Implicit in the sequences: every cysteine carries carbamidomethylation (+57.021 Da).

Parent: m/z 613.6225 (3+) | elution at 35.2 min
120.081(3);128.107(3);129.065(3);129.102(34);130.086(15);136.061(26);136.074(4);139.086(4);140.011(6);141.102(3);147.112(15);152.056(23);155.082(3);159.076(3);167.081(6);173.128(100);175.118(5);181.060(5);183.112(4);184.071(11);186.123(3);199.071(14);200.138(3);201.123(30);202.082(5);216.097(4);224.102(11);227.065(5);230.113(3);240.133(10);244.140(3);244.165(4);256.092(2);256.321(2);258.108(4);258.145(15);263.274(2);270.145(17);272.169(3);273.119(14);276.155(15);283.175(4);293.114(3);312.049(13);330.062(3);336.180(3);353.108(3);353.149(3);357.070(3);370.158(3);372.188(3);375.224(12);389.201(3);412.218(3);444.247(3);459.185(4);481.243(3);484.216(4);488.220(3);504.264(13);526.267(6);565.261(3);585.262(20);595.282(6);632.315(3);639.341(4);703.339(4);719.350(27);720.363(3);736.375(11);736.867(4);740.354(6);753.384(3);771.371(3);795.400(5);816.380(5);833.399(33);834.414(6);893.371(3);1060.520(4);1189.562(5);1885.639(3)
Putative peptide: SLS[Phospho]PGKENINSQEVEK [0.95]
Molecular formula: C73H124N21O32P
Calculated monoisotopic mass: 1837.8459 Da
Matched intensity: 60%
Bond coverage: 12 of 15
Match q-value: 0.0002
Source protein: Pinin (Pnn, O35691)
Residues: 440-455
Observed mass: 1837.846 Da
Order not fixed by the main ion series: S1-L2, P4-K6
Ion assignments: 173.128 (a2), 129.102 (y1-18), 833.399 (y7), 201.123 (b2), 719.350 (y6), 270.145 (b3-98), 258.145 (y2-18), 276.155 (y2), 147.112 (y1), 130.086 (y1-17), 504.264 (y4), 375.224 (y3), 184.071 (internal-NS-18), 736.375 (y13^2+), 595.282 (y10^2+), 795.400 (b8-98), 202.082 (internal-NS), 1189.562 (y10), 816.380 (y7-17), 459.185 (internal-NSQE), 1060.520 (y9), 258.108 (internal-QE), 216.097 (internal-SQ), 283.175 (internal-PGK), 639.341 (internal-PGKENI), 183.112 (b2-18), 893.371 (b8), 186.123 (internal-GK), 230.113 (internal-QE-28), 372.188 (internal-KEN), 632.315 (y5), 155.082 (internal-PG), 412.218 (internal-PGKE)

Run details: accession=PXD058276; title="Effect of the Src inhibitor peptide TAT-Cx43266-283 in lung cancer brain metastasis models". The sample was prepared from Mus musculus. The sample: extract: phosphopeptides (titanium dioxide enrichment). Enzyme: trypsin. The instrument was Q Exactive.